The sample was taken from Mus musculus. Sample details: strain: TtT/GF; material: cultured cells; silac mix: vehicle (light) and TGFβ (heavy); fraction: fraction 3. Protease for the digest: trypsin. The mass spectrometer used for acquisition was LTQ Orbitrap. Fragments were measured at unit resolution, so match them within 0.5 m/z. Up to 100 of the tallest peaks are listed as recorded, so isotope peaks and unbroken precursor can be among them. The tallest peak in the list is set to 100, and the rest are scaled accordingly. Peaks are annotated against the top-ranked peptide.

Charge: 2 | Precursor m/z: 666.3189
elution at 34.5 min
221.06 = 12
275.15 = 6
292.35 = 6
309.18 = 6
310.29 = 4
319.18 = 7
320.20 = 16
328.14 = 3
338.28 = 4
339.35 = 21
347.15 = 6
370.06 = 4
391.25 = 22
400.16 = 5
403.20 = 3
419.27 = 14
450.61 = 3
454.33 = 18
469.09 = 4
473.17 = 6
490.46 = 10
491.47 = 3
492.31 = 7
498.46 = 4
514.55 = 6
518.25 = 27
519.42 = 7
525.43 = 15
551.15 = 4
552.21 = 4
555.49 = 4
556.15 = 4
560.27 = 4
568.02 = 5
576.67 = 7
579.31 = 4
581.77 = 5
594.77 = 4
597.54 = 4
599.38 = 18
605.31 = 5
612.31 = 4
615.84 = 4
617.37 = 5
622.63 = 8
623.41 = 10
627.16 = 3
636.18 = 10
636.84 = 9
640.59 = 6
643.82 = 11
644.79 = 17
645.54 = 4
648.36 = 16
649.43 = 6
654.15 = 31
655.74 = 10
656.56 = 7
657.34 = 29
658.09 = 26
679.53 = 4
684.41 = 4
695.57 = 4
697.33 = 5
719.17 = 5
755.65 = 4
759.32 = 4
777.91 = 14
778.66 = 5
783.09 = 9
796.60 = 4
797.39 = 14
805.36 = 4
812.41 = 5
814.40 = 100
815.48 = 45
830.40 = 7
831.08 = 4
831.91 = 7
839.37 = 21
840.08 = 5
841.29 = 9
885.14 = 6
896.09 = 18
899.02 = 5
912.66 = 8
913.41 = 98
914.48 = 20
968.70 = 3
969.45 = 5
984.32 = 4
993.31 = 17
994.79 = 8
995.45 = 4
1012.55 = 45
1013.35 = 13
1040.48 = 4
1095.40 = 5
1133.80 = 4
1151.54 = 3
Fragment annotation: 339.35 [y3]; 454.33 [y4]; 525.43 [y5]; 654.15 [y6]; 814.40 [y7]; 913.41 [y8]; 1012.55 [y9]; 221.06 [b2]; 320.20 [b3]; 419.27 [b4]; 518.25 [b5]; 993.31 [b9]; 797.39 [y7-NH3]; 995.45 [y9-NH3]; 292.35 [a3]; 391.25 [a4]; 490.46 [a5]; 657.34 [prec-H2O++]; 519.42 [b5 iso1]; 815.48 [y7 iso1]; 914.48 [y8 iso1]
Peptide call: YGVVVC(+57.02)EADTGR(+6.02) (confidence 0.99)
Mods: carbamidomethylation on C6 and a heavy SILAC label on R12; Molecular formula: C49[13C]6H88N16O20S; Calculated monoisotopic mass: 1330.6283 Da; Error: -3.8 ppm; Matched intensity: 52%; Cleavages seen: 8 of 11; Stretches of unproven order: Y1-G2, T10-R12